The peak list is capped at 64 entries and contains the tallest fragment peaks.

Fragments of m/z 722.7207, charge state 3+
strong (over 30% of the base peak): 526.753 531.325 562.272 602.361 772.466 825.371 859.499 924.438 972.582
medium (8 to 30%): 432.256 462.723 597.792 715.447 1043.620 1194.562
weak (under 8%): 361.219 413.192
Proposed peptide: DSVHSVEAVQAALSGIAVAVSR
P(correct): 99%
Close rivals: none close
Mods: none | Molecular formula: C92H156N28O32 | Calculated monoisotopic mass: 2165.1440 Da | Precursor error: -1.7 ppm | Intensity explained: 100% | Protein match: Aerotaxis receptor (PP_4521, Q88EE4) | Position in protein: 434-455
Peak labels:
361.219  y3
413.192  b8++
432.256  y4
462.723  b9++
526.753  b10++
531.325  y5
562.272  b11++
597.792  b12++
602.361  y6
715.447  y7
772.466  y8
825.371  b8
859.499  y9
924.438  b9
972.582  y10
1043.620  y11
1194.562  b12

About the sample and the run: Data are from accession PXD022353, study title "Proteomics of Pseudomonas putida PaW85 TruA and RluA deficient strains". The specimen is from Pseudomonas putida KT2440. Sample conditions: strain: PaW85 (KT2440 isogenic); material: whole cells; genotype: wild type; medium: M9 glucose + casamino acids; time: mid-log phase. Digestion enzyme: trypsin. Run on LTQ Orbitrap XL.